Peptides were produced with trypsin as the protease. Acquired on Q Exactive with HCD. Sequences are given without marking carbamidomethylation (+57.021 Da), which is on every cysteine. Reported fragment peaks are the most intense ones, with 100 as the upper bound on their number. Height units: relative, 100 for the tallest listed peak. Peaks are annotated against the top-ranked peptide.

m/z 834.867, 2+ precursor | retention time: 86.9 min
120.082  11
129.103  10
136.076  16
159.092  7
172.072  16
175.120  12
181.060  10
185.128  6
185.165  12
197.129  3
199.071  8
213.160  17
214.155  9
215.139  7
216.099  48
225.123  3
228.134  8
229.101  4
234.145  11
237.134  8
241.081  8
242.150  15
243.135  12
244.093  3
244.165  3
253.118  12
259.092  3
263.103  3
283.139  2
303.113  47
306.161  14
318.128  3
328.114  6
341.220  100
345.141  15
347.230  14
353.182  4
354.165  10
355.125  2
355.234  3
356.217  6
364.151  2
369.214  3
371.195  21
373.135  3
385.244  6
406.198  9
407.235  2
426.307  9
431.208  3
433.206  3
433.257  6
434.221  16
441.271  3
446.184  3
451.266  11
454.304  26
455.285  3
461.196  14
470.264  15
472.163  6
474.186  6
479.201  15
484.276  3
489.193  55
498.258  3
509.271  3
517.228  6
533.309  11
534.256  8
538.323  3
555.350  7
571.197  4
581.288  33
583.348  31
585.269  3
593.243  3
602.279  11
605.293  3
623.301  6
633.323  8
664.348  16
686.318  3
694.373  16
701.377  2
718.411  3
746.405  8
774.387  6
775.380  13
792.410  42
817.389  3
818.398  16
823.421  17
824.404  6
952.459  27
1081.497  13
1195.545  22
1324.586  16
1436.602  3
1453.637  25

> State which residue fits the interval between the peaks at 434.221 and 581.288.
Observed difference: 147.067. Matching residue: phenylalanine (F). Residue mass: 147.068.

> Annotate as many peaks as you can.
  175.12 y1 +R
  306.16 y2 +M
  434.22 y3 +Q
  581.29 y4 +F
  694.37 y5 +I
  823.42 y6 +E
  952.46 y7 +E
  1081.50 y8 +E
  1195.55 y9 +N
  1324.59 y10 +E
  1453.64 y11 +E
  216.10 b2 +SQ
  345.14 b3 +E
  474.19 b4 +E
  1436.60 y11-NH3
  199.07 b2-NH3
  328.11 b3-NH3
  571.20 b5-NH3
  355.13 internal-EEN-H2O
  373.14 internal-EEN
  120.08 Imm-F

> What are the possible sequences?
SQEENEEEIFQMR
Probability: 0.99

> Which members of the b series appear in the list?
b2, b3 and b4.

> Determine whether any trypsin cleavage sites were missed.
None were missed.